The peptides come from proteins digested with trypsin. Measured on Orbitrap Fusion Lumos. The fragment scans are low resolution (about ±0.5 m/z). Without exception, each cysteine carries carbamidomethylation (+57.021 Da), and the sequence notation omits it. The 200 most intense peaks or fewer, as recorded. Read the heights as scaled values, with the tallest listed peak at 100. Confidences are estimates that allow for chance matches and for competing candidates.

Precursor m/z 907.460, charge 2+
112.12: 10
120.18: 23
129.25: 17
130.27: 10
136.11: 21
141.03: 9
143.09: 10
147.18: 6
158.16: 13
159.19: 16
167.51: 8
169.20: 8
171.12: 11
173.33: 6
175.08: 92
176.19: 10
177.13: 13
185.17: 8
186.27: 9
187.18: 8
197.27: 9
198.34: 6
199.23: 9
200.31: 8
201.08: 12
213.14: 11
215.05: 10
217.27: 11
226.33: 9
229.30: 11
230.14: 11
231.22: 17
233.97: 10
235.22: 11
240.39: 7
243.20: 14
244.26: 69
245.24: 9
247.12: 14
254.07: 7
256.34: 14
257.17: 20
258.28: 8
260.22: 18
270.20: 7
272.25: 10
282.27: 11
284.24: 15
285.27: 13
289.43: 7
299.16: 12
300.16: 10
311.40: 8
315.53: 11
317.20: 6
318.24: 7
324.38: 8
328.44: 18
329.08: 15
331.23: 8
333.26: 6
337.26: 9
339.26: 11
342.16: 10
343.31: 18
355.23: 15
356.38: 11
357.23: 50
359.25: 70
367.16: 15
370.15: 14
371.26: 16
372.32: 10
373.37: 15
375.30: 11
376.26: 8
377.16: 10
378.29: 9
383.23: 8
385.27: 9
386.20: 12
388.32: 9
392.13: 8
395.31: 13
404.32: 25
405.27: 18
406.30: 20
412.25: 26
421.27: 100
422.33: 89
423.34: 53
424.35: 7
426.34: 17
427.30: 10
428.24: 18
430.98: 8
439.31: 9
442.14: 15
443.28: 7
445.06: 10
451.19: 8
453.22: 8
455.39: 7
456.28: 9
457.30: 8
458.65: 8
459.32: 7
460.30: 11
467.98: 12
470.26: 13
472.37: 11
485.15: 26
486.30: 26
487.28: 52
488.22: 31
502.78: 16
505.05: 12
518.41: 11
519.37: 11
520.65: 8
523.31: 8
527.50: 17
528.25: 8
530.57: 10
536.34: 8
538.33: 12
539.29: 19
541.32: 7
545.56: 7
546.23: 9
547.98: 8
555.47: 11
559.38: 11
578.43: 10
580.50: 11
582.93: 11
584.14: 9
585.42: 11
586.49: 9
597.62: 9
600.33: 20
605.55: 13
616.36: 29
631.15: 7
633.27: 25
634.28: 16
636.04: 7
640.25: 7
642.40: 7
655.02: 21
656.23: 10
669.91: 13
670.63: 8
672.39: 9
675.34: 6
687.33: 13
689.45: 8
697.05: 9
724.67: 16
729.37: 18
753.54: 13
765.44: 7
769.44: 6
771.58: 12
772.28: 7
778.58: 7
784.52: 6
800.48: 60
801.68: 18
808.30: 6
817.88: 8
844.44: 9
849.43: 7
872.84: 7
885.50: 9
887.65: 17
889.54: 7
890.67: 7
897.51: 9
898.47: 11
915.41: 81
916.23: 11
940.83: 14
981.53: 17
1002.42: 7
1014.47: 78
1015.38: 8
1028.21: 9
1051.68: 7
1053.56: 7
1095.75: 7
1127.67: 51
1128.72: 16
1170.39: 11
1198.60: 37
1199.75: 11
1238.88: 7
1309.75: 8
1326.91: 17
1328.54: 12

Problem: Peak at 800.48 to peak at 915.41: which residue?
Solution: The spacing comes out at 114.93. That corresponds to aspartate (D), residue mass 115.03.

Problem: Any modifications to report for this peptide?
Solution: No, none to report.

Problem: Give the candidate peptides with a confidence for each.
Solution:
1. GADLMQALVDAELQPSR (confidence 99%)

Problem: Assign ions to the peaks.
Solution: y_1 at 175.08, y_3 at 359.25, y_4 at 487.28, y_5 at 600.33, y_6 at 729.37, y_7 at 800.48, y_8 at 915.41, y_10 at 1127.67, y_11 at 1198.60, b_3 at 244.26, b_4 at 357.23, b_6 at 616.36, b_7 at 687.33, y_3-NH3 at 342.16, b_4-H2O at 339.26, b_5-H2O or y_4-NH3 at 470.26, y_9 or b_10 at 1014.47, y_7 13C at 801.68, y_8 13C at 916.23, y_10 13C at 1128.72, y_11 13C at 1199.75

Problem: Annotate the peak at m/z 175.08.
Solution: mz=175.08; ion=y_1; description=the last residue (R), charge 1+